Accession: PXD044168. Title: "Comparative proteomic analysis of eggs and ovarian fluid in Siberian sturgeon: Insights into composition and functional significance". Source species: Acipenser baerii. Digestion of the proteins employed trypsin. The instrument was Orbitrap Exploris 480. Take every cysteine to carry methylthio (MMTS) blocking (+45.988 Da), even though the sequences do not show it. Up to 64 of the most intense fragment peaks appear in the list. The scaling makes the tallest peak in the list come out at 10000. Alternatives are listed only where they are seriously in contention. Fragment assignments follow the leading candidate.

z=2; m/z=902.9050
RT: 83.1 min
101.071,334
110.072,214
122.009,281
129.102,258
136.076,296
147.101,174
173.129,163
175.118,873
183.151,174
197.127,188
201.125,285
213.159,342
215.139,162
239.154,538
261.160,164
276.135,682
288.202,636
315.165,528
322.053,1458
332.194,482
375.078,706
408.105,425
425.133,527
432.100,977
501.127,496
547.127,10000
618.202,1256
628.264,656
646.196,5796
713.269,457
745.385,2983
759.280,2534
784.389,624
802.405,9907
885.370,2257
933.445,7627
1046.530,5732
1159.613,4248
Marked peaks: 101.071 (imm(Q)) | 175.118 (y1) | 213.159 (int. VL) | 288.202 (y2) | 322.053 (int. CGD) | 375.078 (b3) | 432.100 (b4) | 547.127 (b5) | 618.202 (a6) | 646.196 (b6) | 745.385 (y7) | 759.280 (b7) | 784.389 (y8-H2O) | 802.405 (y8) | 933.445 (y9) | 1046.530 (y10) | 1159.613 (y11)
Sequences that fit:
1. (pyro)-QNCGDVLLMGPSGSEIR [99%]
PTMs: cyclisation to pyroglutamate on the N-terminus
Calculated mass: 1803.7954 Da
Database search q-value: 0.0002
Residues whose order the peaks leave open: Q1-C3, P11-E15